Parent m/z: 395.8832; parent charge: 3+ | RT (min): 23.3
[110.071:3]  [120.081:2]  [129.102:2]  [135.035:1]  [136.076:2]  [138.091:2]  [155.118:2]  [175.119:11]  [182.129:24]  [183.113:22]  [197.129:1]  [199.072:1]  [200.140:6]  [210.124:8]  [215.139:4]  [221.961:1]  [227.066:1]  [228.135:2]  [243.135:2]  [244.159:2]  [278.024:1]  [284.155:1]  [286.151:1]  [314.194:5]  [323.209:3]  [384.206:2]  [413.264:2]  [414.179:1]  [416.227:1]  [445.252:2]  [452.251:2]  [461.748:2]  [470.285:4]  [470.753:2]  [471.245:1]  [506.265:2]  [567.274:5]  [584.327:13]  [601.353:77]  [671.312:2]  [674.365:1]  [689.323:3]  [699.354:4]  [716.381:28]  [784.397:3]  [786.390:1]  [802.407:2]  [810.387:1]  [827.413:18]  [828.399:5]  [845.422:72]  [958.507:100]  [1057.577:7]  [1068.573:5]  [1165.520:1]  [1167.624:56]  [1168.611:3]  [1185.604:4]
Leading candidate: QVIEDNGVRR
Match probability: 0.99
Mods: none | Calculated mass: 1184.6262 Da | Precursor error: +1.3 ppm | Explained intensity: 70% | Bonds covered: 7 of 9 | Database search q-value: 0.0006 | Source protein: Fibronectin type-III domain-containing protein 3A (FNDC3A, Q9Y2H6) | Position in protein: 84-93 | Organism: Homo sapiens | Precursor neutral mass: 1184.628 Da | Order not shown by the fragments: G7-R9
Interpreted peaks: y1 175.12, a2 200.14, b2-H2O 210.12, int IE-CO 215.14, b2 228.14, int IE 243.14, y4^2 244.16, y2-NH3 314.19, b3-H2O 323.21, y3-NH3 413.26, b4-H2O 452.25, y4-NH3 470.29, y8-H2O^2 470.75, y8-NH3^2 471.25, b9^2 506.27, b5-H2O 567.27, y5-NH3 584.33, y5 601.35, y6-NH3 699.35, y6 716.38, y7-H2O 827.41, y7-NH3 828.40, y7 845.42, y8 958.51, y9 1057.58

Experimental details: The origin of the sample is Homo sapiens. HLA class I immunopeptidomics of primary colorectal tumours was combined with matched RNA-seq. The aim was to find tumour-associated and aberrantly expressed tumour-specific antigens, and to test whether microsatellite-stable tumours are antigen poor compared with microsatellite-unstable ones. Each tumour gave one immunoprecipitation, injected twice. Conditions of this sample: material: primary tumor tissue (colon); clinical group: colorectal adenocarcinoma; extract: HLA class I peptides (W6/32 immunoprecipitation). Take into account that no protease digestion was applied to these peptides. Measured on Orbitrap Ascend.